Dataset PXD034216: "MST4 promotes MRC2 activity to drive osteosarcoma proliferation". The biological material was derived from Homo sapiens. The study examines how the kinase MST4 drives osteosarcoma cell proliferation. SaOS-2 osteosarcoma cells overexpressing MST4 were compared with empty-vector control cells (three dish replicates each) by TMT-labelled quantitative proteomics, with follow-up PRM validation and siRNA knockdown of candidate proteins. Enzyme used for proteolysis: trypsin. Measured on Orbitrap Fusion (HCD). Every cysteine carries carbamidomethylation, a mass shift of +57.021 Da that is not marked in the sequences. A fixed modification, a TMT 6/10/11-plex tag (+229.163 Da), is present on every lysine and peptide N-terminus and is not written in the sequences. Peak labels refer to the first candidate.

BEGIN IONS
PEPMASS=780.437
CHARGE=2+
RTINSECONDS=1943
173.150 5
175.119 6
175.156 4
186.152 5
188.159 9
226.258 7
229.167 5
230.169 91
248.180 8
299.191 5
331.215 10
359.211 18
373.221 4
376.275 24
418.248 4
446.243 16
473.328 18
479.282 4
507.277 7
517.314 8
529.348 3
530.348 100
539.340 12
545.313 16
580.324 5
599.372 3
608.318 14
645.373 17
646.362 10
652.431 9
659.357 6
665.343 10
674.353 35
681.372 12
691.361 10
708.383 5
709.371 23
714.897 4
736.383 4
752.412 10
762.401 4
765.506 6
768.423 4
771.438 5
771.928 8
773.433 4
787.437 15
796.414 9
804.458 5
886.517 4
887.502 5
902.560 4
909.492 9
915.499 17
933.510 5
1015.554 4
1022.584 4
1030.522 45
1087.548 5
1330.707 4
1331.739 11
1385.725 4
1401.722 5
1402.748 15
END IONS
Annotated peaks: y1+ +K = 376.275 | y2+ +P = 473.328 | y3+ +G = 530.348 | y4+ +N(+0.98) = 645.373 | y5+ +Q = 773.433 | y6+ +L = 886.517 | y7+ +E = 1015.554 | b1+ +E = 359.211 | b2+ +S = 446.243 | b3+ +V = 545.313 | b4+ +E = 674.353 | b5+ +L = 787.437 | b6+ +Q = 915.499 | b7+ +N(+0.98) = 1030.522 | b8+ +G = 1087.548 | a1+ = 331.215 | a2+ = 418.248 | a3+ = 517.314 | a4+ = 646.362 | a6+ = 887.502 | parent-NH3++ = 771.928 | tag ion = 230.169
First choice: ESVELQN(+0.98)GPK
Confidence in the match: firm
Molecular formula: C62[13C]8H116N14[15N]2O23
Monoisotopic mass: 1558.8608 Da
Bonds covered: 9 of 9